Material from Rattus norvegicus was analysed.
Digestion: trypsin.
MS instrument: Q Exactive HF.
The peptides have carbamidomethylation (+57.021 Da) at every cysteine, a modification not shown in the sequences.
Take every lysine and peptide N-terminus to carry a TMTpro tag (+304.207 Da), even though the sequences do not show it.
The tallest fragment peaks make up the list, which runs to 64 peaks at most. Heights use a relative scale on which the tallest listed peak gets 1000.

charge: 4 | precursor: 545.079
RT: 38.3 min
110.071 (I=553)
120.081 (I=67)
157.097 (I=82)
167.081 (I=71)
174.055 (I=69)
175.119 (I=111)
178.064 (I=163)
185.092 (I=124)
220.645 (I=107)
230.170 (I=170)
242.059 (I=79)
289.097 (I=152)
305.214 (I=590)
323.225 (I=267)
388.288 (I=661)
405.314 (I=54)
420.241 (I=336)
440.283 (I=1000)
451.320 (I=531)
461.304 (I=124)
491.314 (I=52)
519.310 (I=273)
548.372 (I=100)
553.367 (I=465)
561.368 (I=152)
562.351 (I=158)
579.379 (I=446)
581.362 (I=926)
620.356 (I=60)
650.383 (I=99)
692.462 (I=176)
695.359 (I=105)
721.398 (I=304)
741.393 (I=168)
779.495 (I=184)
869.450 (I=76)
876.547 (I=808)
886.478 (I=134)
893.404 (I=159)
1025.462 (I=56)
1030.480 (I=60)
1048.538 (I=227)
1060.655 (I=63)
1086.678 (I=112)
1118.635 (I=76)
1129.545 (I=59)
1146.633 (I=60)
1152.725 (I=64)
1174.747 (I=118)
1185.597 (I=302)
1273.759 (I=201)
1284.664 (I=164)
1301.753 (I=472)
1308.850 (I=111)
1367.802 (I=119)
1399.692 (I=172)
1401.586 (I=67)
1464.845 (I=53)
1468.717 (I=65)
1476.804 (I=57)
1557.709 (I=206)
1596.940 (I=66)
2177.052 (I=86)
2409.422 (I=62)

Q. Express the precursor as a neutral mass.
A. That works out to 2176.287 Da: (m/z − 1.00728) × 4.

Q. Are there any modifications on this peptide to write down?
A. None to report.

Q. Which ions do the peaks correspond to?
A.
451.32: y(1)
579.38: y(2)
692.46: y(3)
779.50: y(4)
876.55: y(5)
1308.85: y(6)
1596.94: y(8)
581.36: b(2)
741.39: b(3)
869.45: b(4)
1301.75: b(5)
561.37: y(2)-H2O
562.35: y(2)-NH3
440.28: a(1)
553.37: a(2)
1273.76: a(5)
157.10: internal-PS-CO
167.08: internal-PS-H2O
185.09: internal-PS
289.10: internal-CQ
721.40: internal-CQK
305.21: intact tag

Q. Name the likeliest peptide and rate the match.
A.
1) YICQKPSIQK - 0.99

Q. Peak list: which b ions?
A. b2, b3, b4 and b5.

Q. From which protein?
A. E3 ubiquitin-protein ligase HUWE1 (Huwe1, P51593), residues 773 to 782 (other genes whose proteins hold it: 1).

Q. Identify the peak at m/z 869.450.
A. m/z 869.450 is identified as b(4), representing the first 4 residues (YICQ), charge 1+.